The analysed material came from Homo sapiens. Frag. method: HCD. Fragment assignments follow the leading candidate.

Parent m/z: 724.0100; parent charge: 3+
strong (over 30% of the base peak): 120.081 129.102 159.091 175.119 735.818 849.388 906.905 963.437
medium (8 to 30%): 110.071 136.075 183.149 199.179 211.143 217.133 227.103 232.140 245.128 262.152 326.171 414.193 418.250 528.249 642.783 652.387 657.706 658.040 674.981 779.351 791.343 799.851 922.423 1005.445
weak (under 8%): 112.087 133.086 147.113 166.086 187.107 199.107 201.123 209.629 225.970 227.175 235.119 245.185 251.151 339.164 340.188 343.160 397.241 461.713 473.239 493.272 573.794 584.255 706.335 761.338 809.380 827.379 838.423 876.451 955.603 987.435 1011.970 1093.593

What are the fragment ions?
175.119  y1
418.250  y3
209.629  y3^2
827.379  y6
414.193  y6^2
528.249  y8^2
642.783  y10^2
735.818  y11^2
799.851  y12^2
849.388  y13^2
906.905  y14^2
963.437  y15^2
1011.970  y16^2
674.981  y16^3
245.128  b2
473.239  b4
791.343  y12-NH3^2
217.133  a2
183.149  int PL-CO
211.143  int PL
326.171  int PLD
343.160  int DVQ
112.087  immonium R-NH3
120.081  immonium F
136.075  immonium Y
159.091  immonium W

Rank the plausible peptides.
FPLDVQWNDLDYMDSRR
Reliability: very likely
Alternative assignments: none in contention